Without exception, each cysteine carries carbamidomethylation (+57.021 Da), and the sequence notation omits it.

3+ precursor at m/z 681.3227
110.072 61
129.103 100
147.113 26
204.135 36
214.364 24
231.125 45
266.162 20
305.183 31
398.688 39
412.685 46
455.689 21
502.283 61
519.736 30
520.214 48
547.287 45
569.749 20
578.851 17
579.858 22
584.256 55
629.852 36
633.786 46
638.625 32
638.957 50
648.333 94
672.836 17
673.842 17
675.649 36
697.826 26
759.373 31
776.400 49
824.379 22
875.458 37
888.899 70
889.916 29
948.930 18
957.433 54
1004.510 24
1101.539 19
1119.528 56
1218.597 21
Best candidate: KHGCGFHVDEVQTGGGATGK
Confidence: 99%
Alternatives: nothing close
Chemical formula: C85H132N28O29S
Calculated mass: 2040.9436 Da
Error: +1.3 ppm
Intensity explained: 72%
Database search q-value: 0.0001
Neutral mass: 2040.946 Da
Fragment annotation:
110.072 61 immonium H
129.103 100 y1-H2O+
147.113 26 y1+
204.135 36 y2+
214.364 24 none
231.125 45 none
266.162 20 b2+
305.183 31 y3+
398.688 39 none
412.685 46 b7++
455.689 21 none
502.283 61 none
519.736 30 b9++
520.214 48 none
547.287 45 y7+
569.749 20 none
578.851 17 none
579.858 22 none
584.256 55 b10++
629.852 36 none
633.786 46 b11++
638.625 32 y19+++
638.957 50 y19+++ M+1
648.333 94 y8+
672.836 17 none
673.842 17 none
675.649 36 precursor-NH3+++
697.826 26 b12++
759.373 31 y9-NH3+
776.400 49 y9+
824.379 22 none
875.458 37 y10+
888.899 70 y18++
889.916 29 none
948.930 18 y19-NH3++
957.433 54 y19++
1004.510 24 y11+
1101.539 19 none
1119.528 56 y12+
1218.597 21 y13+

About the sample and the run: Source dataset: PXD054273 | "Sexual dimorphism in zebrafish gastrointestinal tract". Organism: Danio rerio. Label-free proteomics of the zebrafish gastrointestinal tract to identify proteins underlying sexual dimorphism in digestion, absorption and drug metabolism. Sample conditions: material: gastrointestinal tract. Digestion of the proteins employed trypsin. Precursors were fragmented using HCD; instrument: Q Exactive HF.